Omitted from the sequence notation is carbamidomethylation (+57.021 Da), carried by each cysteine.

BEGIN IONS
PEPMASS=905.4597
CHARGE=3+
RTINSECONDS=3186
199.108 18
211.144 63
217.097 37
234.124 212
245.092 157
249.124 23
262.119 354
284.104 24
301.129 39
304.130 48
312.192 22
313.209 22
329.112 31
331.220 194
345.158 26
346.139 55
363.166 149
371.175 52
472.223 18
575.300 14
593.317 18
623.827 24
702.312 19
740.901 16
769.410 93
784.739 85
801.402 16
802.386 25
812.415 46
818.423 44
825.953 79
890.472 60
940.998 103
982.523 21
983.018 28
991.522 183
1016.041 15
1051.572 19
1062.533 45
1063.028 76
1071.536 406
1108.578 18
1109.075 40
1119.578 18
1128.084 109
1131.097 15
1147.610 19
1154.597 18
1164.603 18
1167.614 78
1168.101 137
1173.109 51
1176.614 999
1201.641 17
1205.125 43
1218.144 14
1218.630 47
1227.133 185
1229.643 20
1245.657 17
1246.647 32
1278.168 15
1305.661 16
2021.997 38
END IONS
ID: NFTPICTTELGYVASIKPEFDRR
Probability correct: 99%
Alternatives: -
Elemental formula: C121H188N32O37S | Calculated mass: 2713.3534 Da | Precursor mass error: +1.4 ppm | Share of listed intensity explained: 84% | Source protein: Anti-oxydant protein, AhpC/TSA family (FRAAL0302, Q0RTW8) | Residues: 40-62
Fragment annotation:
internal-TP: 199.108
internal-PI: 211.144
a2: 234.124
b2-NH3: 245.092
internal-FT: 249.124
b2: 262.119
internal-TPI: 312.192
y2-H2O: 313.209
y2: 331.220
b3-H2O: 345.158
b3-NH3: 346.139
b3: 363.166
internal-PIC: 371.175
internal-TPIC: 472.223
y4-H2O: 575.300
y4: 593.317
internal-PICTTE: 702.312
y12²⁺: 740.901
y13²⁺: 769.410
y20³⁺: 784.739
y6-H2O: 801.402
y6-NH3: 802.386
y21³⁺: 818.423
y14²⁺: 825.953
y15²⁺: 890.472
y16²⁺: 940.998
y17-H2O²⁺: 982.523
y17-H2O²⁺ isotope: 983.018
y17²⁺: 991.522
y18-H2O²⁺: 1062.533
y18-NH3²⁺: 1063.028
y18²⁺: 1071.536
y19²⁺: 1128.084
y20-NH3²⁺: 1168.101
y20²⁺: 1176.614
y10-NH3: 1201.641
y21²⁺: 1227.133

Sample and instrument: Source organism: Frankia alni ACN14a. Conditions of this sample: strain: ACN14a. Proteins were subjected to digestion with trypsin. Analysis was carried out on Q Exactive.